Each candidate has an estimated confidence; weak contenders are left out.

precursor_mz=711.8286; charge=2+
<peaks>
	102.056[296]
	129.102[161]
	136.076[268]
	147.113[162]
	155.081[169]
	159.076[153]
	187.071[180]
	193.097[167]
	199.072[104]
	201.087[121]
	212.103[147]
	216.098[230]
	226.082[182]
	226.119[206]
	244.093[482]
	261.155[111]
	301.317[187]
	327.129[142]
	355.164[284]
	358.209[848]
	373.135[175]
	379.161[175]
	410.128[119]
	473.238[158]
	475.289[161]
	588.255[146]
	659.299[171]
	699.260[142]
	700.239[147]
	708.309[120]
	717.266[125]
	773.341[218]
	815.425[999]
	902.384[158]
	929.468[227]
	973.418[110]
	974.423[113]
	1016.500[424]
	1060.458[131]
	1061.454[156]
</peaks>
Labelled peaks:
| m/z | ion |
|---|---|
| 147.113 | y_1 +K |
| 475.289 | y_5 |
| 815.425 | y_8 +PNE |
| 929.468 | y_9 +N |
| 1016.500 | y_10 +S |
| 187.071 | b_2 +GE |
| 244.093 | b_3 +G |
| 129.102 | y_1-H2O |
| 226.082 | b_3-H2O |
| 159.076 | a_2 |
| 216.098 | a_3 |
| 102.056 | immonium E |
| 136.076 | immonium Y |
What it could be: {"GEGYSNPNEGATVK": 0.99}
Mods: none
Calculated mass: 1421.6423 Da
Error: +0.3 ppm
Share of listed intensity explained: 45%
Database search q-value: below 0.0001
Protein match: Peptidyl-prolyl cis-trans isomerase FKBP5 (Fkbp5, Q64378)
Position in protein: 156-169
Taxon: Mus musculus
Observed mass: 1421.643 Da

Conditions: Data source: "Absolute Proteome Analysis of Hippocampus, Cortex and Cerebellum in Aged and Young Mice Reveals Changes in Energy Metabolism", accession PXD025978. The biological material was derived from Mus musculus. Sample details: strain: C57BL/10J; extract: SDS lysate, MED FASP LysC and trypsin digest. Digestion enzyme: trypsin. MS2 spectra: HCD, acquired on Q Exactive HF.